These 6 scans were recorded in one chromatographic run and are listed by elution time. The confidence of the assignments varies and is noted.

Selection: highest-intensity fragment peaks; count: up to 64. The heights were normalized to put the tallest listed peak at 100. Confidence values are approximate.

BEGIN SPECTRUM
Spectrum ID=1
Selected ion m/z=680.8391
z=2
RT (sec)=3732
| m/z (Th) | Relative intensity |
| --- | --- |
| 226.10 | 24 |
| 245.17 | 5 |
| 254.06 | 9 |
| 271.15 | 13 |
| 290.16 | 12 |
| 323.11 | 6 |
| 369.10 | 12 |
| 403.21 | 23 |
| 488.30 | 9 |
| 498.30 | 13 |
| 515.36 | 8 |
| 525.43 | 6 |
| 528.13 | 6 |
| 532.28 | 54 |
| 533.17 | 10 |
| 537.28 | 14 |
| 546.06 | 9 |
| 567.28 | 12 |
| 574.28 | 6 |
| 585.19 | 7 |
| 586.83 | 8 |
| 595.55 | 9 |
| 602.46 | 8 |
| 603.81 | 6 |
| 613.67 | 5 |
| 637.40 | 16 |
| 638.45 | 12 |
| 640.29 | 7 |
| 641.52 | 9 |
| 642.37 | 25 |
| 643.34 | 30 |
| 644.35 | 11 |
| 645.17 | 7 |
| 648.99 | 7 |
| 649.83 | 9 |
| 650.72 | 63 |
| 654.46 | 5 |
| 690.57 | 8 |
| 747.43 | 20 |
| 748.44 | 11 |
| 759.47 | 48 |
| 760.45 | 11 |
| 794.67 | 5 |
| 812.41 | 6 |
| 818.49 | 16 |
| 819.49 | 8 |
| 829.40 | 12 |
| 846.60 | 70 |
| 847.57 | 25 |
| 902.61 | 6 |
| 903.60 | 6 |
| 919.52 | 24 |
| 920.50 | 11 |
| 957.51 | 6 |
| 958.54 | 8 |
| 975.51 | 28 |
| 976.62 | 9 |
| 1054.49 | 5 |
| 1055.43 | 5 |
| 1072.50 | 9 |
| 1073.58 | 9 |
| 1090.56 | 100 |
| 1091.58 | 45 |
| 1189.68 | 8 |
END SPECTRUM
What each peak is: 290.16 is y2 | 403.21 is y3 | 532.28 is y4 | 759.47 is y6 | 846.60 is y7 | 975.51 is y8 | 488.30 is y8^2 | 1090.56 is y9 | 546.06 is y9^2 | 1189.68 is y10 | 595.55 is y10^2 | 271.15 is b2 | 829.40 is b7 | 958.54 is b8 | 642.37 is y5-H2O | 643.34 is y5-NH3 | 957.51 is y8-H2O | 1072.50 is y9-H2O | 369.10 is b3-NH3 | 498.30 is b4-NH3 | 585.19 is b5-NH3 | 812.41 is b7-NH3 | 1054.49 is b9-NH3 | 574.28 is a5 | 533.17 is y4 iso1 | 644.35 is y5-NH3 iso1 | 760.45 is y6 iso1 | 847.57 is y7 iso1 | 976.62 is y8 iso1 | 1091.58 is y9 iso1
Candidates: {"K(+43.01)VDESVQELDR": 0.80, "(+43.01)-KVDESVQELDR": 0.10}
Same sequence; the site is what is uncertain.

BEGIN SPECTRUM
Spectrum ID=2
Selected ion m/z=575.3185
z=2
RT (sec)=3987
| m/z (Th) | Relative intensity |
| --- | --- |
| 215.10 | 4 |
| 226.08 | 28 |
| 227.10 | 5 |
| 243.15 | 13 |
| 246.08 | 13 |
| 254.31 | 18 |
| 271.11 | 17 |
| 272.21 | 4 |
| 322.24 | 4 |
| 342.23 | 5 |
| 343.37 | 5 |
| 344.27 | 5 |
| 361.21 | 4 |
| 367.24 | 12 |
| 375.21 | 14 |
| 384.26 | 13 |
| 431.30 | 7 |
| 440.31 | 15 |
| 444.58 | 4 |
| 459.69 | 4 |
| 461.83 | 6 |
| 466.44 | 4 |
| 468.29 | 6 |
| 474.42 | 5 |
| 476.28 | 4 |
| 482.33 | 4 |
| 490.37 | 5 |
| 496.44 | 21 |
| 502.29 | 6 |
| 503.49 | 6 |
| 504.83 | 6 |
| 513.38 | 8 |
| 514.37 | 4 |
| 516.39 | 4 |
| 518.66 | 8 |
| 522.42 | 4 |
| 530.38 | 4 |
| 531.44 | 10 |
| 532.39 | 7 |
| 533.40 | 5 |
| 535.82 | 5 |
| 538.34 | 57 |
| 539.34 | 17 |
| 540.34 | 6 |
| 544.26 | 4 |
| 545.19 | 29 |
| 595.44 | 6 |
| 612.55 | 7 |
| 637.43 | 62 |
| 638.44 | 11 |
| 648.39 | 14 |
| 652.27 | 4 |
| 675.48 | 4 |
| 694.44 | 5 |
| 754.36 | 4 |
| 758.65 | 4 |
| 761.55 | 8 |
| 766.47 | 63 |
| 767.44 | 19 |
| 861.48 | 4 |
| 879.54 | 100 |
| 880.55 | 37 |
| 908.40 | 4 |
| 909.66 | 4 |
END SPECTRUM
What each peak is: 246.08 is y2 | 375.21 is y3 | 538.34 is y4 | 637.43 is y5 | 766.47 is y6 | 879.54 is y7 | 440.31 is y7^2 | 271.11 is b2 | 384.26 is b3 | 513.38 is b4 | 612.55 is b5 | 861.48 is y7-H2O | 254.31 is b2-NH3 | 367.24 is b3-NH3 | 496.44 is b4-NH3 | 595.44 is b5-NH3 | 243.15 is a2 | 539.34 is y4 iso1 | 638.44 is y5 iso1 | 767.44 is y6 iso1 | 880.55 is y7 iso1
Candidates: {"K(+43.01)VLEVYEAR": 0.90}
Monoisotopic mass: 1148.6190 Da | Stretches of unproven order: K1-V2, A8-R9

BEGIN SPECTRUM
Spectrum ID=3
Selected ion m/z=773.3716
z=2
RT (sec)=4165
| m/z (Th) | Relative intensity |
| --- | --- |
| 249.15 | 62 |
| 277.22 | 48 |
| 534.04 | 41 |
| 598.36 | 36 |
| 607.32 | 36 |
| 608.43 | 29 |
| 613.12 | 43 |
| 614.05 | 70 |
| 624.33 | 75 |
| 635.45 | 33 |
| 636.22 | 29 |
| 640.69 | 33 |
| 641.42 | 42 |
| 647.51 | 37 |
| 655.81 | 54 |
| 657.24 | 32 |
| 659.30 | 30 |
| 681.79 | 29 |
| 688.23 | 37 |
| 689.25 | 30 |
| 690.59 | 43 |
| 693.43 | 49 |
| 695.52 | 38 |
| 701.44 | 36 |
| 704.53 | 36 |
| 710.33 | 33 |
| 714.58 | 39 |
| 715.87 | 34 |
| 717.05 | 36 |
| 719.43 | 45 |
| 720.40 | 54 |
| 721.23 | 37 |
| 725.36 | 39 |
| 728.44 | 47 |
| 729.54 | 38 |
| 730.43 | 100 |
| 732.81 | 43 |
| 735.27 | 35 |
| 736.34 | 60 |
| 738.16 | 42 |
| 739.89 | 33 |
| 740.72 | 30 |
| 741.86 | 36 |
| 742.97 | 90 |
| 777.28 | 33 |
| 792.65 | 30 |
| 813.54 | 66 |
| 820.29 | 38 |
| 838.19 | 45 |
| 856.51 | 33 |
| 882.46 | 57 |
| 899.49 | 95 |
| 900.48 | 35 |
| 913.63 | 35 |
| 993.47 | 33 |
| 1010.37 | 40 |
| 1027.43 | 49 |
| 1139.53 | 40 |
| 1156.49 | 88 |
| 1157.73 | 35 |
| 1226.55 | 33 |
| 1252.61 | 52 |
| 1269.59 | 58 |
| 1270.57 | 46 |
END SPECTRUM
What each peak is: 607.32 is y5 | 736.34 is y6 | 899.49 is y7 | 1027.43 is y8 | 1156.49 is y9 | 1269.59 is y10 | 635.45 is y10^2 | 717.05 is y11^2 | 277.22 is b2 | 249.15 is a2 | 900.48 is y7 iso1 | 1270.57 is y10 iso1
Candidates: {"IYIEQYEK(+43.01)DSSK": 0.70, "IYIEQYEKDSSK(+43.01)": 0.15}
Same sequence; the site is what is uncertain.

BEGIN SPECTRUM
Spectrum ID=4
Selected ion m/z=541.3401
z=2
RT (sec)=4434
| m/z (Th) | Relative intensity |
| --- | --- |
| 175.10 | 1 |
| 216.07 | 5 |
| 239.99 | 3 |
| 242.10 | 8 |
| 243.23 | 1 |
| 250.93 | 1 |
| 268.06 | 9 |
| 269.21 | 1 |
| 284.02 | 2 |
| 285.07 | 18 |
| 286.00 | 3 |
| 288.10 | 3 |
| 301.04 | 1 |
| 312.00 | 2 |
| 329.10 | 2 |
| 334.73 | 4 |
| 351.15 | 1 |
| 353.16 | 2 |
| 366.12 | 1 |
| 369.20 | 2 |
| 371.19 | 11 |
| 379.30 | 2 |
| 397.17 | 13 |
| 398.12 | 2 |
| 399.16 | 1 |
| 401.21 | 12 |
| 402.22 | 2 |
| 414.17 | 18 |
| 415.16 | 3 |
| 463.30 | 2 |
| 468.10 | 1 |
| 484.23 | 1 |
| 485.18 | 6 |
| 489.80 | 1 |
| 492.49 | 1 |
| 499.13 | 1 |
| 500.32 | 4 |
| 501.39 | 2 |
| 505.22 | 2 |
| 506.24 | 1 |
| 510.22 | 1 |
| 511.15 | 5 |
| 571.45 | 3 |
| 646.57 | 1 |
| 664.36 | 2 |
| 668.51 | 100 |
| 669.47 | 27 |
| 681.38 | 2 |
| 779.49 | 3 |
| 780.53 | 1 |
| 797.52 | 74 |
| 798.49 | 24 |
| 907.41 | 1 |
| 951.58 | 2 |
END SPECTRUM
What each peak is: 288.10 is y2 | 401.21 is y3 | 500.32 is y4 | 571.45 is y5 | 668.51 is y6 | 334.73 is y6^2 | 797.52 is y7 | 285.07 is b2 | 414.17 is b3 | 511.15 is b4 | 681.38 is b6 | 779.49 is y7-H2O | 951.58 is y8-NH3 | 268.06 is b2-NH3 | 397.17 is b3-NH3 | 664.36 is b6-NH3 | 398.12 is b3-NH3 iso1 | 402.22 is y3 iso1 | 415.16 is b3 iso1 | 501.39 is y4 iso1 | 669.47 is y6 iso1 | 780.53 is y7-H2O iso1 | 798.49 is y7 iso1
Candidates: {"LK(+43.01)EPAVLLR": 0.90}
Monoisotopic mass: 1080.6655 Da | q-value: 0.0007 | Stretches of unproven order: L1-K2, L8-R9

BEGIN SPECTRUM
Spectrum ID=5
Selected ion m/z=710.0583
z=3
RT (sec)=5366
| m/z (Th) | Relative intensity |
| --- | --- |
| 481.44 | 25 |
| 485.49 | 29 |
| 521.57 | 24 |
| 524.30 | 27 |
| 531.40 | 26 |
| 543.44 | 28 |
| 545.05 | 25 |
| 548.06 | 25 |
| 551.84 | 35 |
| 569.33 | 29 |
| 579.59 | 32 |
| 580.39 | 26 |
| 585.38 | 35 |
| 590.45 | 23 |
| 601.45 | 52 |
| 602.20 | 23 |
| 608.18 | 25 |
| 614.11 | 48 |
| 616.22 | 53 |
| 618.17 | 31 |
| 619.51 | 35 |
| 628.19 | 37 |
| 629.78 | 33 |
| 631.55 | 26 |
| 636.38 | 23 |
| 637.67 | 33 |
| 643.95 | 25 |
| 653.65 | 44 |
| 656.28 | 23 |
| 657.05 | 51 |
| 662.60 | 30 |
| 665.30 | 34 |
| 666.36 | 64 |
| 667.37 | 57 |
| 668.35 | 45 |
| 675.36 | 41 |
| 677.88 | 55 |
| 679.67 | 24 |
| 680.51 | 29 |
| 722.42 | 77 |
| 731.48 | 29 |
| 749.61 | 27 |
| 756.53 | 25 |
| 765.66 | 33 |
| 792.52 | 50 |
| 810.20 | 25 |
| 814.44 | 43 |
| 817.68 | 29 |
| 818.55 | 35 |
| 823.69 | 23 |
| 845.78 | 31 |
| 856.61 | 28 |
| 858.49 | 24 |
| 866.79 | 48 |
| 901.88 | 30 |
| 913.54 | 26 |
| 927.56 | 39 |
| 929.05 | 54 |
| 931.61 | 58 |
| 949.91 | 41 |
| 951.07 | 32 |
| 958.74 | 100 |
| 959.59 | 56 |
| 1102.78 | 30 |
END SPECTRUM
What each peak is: 616.22 is y6 | 817.68 is y8 | 931.61 is y9 | 1102.78 is y10 | 551.84 is y10^2 | 601.45 is y11^2 | 665.30 is y13^2 | 765.66 is y15^2 | 866.79 is y17^2 | 958.74 is y19^2 | 856.61 is b9 | 927.56 is b10 | 913.54 is y9-H2O | 680.51 is b7-H2O | 590.45 is b12-H2O^2 | 656.28 is b13^2 or y13-H2O^2
Candidates: {"VIAISDVTGAVK(+43.01)NSNGIDIAK": 0.90}
Monoisotopic mass: 2127.1535 Da | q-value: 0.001 | Stretches of unproven order: V1-I2, A3-I4, S5-D6, V7-T8, S14-N15, G16-K21

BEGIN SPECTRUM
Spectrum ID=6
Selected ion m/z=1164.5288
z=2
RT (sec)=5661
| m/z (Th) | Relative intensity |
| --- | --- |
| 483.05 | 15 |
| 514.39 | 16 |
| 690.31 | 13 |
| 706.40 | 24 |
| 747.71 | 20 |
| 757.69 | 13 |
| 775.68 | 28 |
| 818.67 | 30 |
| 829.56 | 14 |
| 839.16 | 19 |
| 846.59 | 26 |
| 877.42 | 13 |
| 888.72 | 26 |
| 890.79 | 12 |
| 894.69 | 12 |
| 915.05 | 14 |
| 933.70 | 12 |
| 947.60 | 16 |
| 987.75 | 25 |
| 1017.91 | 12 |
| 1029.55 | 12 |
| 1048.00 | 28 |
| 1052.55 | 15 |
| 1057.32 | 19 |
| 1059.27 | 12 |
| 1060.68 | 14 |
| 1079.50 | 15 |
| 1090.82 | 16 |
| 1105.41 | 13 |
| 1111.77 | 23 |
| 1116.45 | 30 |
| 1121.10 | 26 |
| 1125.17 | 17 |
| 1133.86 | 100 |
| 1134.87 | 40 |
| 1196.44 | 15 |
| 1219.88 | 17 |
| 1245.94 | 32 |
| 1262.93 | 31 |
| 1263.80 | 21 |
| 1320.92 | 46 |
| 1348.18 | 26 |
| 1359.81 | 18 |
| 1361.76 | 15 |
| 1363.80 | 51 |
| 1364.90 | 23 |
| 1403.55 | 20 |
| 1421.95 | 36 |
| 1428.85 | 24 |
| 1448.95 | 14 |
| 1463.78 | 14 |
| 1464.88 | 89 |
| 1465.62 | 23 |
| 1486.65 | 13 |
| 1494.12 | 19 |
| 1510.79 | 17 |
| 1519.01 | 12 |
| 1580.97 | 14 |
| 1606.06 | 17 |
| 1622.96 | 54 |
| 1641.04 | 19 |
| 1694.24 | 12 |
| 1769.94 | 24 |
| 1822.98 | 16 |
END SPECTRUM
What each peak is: 818.67 is y6 | 1133.86 is y9 | 1262.93 is y10 | 1363.80 is y11 | 1464.88 is y12 | 1622.96 is y14 | 1822.98 is y16 | 706.40 is b7 | 1510.79 is b15 | 947.60 is b10-H2O | 1134.87 is y9 iso1 | 1263.80 is y10 iso1 | 1364.90 is y11 iso1
Candidates: {"GDFADEASATTESDIEETLK(+43.01)R": 0.35}

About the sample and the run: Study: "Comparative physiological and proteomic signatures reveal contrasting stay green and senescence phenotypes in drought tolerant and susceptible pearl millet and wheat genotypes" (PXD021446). Species listed for the study: Triticum aestivum and [Pennisetum] glaucum subsp. monodii. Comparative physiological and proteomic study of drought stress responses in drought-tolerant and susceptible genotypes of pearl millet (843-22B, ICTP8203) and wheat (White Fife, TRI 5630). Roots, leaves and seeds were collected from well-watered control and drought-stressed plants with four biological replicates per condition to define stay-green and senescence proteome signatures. Recorded for this sample: extract: total protein, SDS-PAGE pre-fractionated, in-gel tryptic digest. The proteins were cleaved with trypsin. Precursors were fragmented using CID; instrument: LTQ Orbitrap Elite. MS2 resolution: low (0.5 m/z tolerance).